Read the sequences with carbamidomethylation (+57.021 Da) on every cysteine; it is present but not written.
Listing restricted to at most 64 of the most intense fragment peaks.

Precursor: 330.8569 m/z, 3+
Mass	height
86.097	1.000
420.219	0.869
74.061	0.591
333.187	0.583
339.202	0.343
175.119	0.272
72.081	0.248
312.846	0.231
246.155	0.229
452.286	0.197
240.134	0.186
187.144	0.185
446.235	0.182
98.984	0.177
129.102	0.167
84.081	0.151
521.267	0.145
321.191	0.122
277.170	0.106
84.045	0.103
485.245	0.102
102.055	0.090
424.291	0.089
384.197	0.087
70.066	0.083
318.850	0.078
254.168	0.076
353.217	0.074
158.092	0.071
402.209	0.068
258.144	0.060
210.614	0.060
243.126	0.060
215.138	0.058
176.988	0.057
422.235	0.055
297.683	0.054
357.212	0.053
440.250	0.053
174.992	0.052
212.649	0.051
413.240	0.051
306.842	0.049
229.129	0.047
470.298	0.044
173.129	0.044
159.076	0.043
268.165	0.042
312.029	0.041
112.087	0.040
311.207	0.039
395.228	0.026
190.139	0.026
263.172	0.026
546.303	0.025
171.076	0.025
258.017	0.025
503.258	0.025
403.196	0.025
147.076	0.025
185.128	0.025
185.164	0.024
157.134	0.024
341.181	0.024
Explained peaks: 74.061 y1(2+) +K, 420.219 y3 +WS, 210.614 y3(2+), 521.267 y4 +T, 357.212 b3 +K[Formyl]VT, 470.298 b4 +I, 402.209 y3-H2O, 403.196 y3-NH3, 503.258 y4-H2O, 339.202 b3-H2O, 452.286 b4-H2O, 277.170 b5-H2O(2+), 129.102 a1, 187.144 internal TI-CO, 215.138 internal TI, 72.081 V immonium, 84.081 K-NH3 immonium, 86.097 L/I immonium
Peptide: K[Formyl]VTITWSK [less likely]; or KVT[Formyl]ITWSK [less likely]; or [Formyl]-KVTITWSK [less likely]
Same sequence; the site is what is uncertain.

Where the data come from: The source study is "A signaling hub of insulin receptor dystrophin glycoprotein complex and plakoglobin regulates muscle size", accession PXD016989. Species sampled: Mus musculus. Sample details: extract: anion exchange (Resource Q) protein complex fraction, SDS-PAGE lane in-gel digest. The digesting enzyme was trypsin. Recorded with HCD fragmentation (instrument: Q Exactive).